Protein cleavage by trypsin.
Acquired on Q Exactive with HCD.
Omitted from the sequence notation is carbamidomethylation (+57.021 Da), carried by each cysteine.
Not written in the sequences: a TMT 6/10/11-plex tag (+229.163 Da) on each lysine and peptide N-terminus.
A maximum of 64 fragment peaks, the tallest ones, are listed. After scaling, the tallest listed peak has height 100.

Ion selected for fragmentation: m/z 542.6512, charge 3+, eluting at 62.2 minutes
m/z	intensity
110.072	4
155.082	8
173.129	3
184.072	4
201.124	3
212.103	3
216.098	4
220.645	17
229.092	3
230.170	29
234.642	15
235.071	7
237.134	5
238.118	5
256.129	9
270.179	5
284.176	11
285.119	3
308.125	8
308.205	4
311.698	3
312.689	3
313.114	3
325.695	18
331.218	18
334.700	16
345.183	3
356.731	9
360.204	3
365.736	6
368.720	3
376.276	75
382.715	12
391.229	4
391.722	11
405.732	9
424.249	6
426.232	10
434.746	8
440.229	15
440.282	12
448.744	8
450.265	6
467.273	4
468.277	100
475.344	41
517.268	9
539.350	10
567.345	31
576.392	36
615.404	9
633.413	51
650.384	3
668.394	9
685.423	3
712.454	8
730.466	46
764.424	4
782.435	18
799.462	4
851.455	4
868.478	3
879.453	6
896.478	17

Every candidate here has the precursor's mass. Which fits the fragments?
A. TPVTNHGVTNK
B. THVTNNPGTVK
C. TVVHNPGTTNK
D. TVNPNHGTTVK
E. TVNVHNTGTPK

B, THVTNNPGTVK.

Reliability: high, 99%
Fragment annotation:
| m/z | ion |
|---|---|
| 110.072 | H immonium |
| 155.082 | internal PG |
| 173.129 | internal VT-CO |
| 201.124 | internal VT |
| 212.103 | internal NP |
| 216.098 | internal TN |
| 229.092 | internal NN |
| 230.170 | cleaved tag |
| 234.642 | b2 2+ |
| 237.134 | internal HV |
| 238.118 | internal PGT-H2O |
| 256.129 | internal PGT |
| 284.176 | b3 2+ |
| 308.205 | y4-H2O 2+ |
| 325.695 | b4-H2O 2+ |
| 331.218 | b1 |
| 334.700 | b4 2+ |
| 356.731 | y5-H2O 2+ |
| 365.736 | y5 2+ |
| 376.276 | y1 |
| 382.715 | b5-H2O 2+ |
| 391.722 | b5 2+ |
| 440.229 | b6-NH3 2+ |
| 440.282 | a2 |
| 448.744 | b6 2+ |
| 450.265 | b2-H2O |
| 468.277 | b2 |
| 475.344 | y2 |
| 517.268 | b8-NH3 2+ |
| 539.350 | a3 |
| 567.345 | b3 |
| 576.392 | y3 |
| 615.404 | y4-H2O |
| 633.413 | y4 |
| 650.384 | b4-H2O |
| 668.394 | b4 |
| 712.454 | y5-H2O |
| 730.466 | y5 |
| 764.424 | b5-H2O |
| 782.435 | b5 |
| 868.478 | a6 |
| 879.453 | b6-NH3 |
| 896.478 | b6 |